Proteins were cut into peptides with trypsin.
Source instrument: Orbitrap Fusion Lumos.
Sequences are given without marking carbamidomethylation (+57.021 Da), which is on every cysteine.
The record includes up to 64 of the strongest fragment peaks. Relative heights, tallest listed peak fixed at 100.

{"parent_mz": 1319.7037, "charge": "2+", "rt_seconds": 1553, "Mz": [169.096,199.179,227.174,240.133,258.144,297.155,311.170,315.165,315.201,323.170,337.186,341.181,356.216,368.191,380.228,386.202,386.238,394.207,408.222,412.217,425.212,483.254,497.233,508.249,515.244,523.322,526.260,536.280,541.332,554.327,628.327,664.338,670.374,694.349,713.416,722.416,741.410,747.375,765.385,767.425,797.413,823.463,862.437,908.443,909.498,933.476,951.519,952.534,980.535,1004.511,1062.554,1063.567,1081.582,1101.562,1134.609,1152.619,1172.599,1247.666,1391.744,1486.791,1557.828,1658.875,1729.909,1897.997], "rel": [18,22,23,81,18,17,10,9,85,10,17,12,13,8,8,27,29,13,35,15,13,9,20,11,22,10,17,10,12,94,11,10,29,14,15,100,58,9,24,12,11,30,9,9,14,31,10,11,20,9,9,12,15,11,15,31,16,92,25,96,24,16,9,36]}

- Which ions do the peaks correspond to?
  y8 722.42; y16 1486.79; y6 554.33; y13 1247.67; y3 315.20; int. APA 240.13; b7 741.41; y21 1898.00; int. PAAPA 408.22; b12 1152.62; y9 823.46; y4 386.24; b6 670.37; int. KGEA 386.20; b15 1391.74; y17 1557.83; b2 227.17; a2 199.18; b10 980.54; int. EK 258.14; int. AP 169.10; int. PAQ 297.16; int. PAQQT 526.26; int. PAAP 337.19; y18 1658.88; b11 1081.58; a7 713.42; int. PAATA 412.22; b12-H2O 1134.61; b9 909.50; b3 356.22; int. PAQQ 425.21; int. PAAT 341.18; b11-H2O 1063.57; b5 541.33; b5-H2O 523.32; int. PAAPAQ 536.28; int. APAA 311.17; y10 951.52; y19 1729.91; int. EKG 315.17; y11-NH3 1062.55; int. APAQ 368.19

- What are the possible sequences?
  IIEKGEAPAATAPAAPAQQTPAPAAPAK [99%]